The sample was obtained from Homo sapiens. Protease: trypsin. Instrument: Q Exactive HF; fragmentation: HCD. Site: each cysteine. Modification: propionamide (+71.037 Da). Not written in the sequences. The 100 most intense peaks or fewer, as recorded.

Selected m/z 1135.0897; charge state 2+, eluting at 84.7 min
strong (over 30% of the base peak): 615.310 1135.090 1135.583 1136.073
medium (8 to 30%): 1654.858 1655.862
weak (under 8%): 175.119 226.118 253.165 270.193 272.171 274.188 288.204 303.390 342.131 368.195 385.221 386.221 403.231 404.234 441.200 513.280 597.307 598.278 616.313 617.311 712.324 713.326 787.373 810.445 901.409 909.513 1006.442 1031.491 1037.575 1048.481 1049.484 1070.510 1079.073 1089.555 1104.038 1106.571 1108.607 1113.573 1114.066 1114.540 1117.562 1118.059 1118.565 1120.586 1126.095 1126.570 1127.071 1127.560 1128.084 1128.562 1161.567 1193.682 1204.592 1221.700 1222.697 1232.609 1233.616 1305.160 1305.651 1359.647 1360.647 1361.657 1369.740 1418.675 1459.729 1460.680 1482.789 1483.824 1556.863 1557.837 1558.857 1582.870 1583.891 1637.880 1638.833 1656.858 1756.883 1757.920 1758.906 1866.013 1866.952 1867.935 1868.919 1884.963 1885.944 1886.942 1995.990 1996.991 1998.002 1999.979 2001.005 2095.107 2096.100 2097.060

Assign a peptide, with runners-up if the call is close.
LRDQPSLVQAIFNGDPDEVR (prob. 0.99)

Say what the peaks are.
  175.119 y1
  226.118 int. QP
  253.165 b2-NH3
  270.193 b2
  274.188 y2
  342.131 int. PDE
  368.195 b3-NH3
  385.221 b3
  386.221 b3 isotope
  403.231 y3
  404.234 y3 isotope
  441.200 int. PDEV
  513.280 b4
  597.307 y5-H2O
  598.278 y5-NH3
  615.310 y5
  616.313 y5 isotope
  617.311 y5 2nd isotope
  712.324 y6-H2O
  713.326 y6-H2O isotope
  787.373 y7
  810.445 b7
  901.409 y8
  909.513 b8
  1037.575 b9
  1048.481 y9
  1049.484 y9 isotope
  1108.607 b10
  1126.095 parent-H2O++
  1126.570 parent-NH3++
  1127.071 parent-NH3++ isotope
  1135.090 parent++
  1135.583 parent++ isotope
  1161.567 y10
  1221.700 b11
  1222.697 b11 isotope
  1232.609 y11
  1233.616 y11 isotope
  1360.647 y12
  1361.657 y12 isotope
  1459.729 y13
  1482.789 b13
  1654.858 b15
  1655.862 b15 isotope
  1656.858 b15 2nd isotope
  1756.883 y16
  1866.952 b17
  1867.935 y17-NH3
  1884.963 y17
  1995.990 b18
  1996.991 b18 isotope
  1998.002 b18 2nd isotope
  1999.979 y18

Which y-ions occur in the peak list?
y1, y2, y3, y5, y7, y8, y9, y10, y11, y12, y13, y16, y17 and y18.

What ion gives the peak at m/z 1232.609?
You are looking at y11 at m/z 1232.609, which corresponds to the last 11 residues (AIFNGDPDEVR), charge 1+.

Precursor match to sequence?
The m/z calculates to 1135.0822, so the error is +6.6 ppm.